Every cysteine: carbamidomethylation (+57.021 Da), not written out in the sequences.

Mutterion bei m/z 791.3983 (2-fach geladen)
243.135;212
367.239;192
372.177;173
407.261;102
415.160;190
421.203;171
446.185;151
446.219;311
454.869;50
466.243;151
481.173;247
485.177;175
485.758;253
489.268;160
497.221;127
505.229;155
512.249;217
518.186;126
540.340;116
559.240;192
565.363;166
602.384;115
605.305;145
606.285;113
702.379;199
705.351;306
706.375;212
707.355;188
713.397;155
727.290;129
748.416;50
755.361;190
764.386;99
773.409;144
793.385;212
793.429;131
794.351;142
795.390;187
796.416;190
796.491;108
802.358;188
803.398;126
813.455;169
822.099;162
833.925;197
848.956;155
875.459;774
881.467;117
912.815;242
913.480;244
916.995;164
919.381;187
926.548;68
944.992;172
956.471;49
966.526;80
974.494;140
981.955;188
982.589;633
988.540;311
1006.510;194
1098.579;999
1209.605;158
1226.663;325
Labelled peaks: 481.173 [b4]; 505.229 [y4]; 705.351 [y6]; 875.459 [y8]; 988.540 [y9]
Candidate peptides:
#1 AFDM(ox)ILGISLSENR 0.90
PTMs: oxidation on M4
Chemical formula: C68H112N18O23S
Share of listed intensity explained: 14%
Cleavages seen: 5 of 13
Measured neutral mass: 1580.782 Da
Order not fixed by the main ion series: A1-M4, G7-I8, S9-L10, S11-R14

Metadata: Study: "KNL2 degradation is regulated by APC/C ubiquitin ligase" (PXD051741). The specimen is from Arabidopsis thaliana. Experimental condition: extract: IgG bead affinity purification, in-gel tryptic digest. The digest was prepared with trypsin. Data were collected on maXis.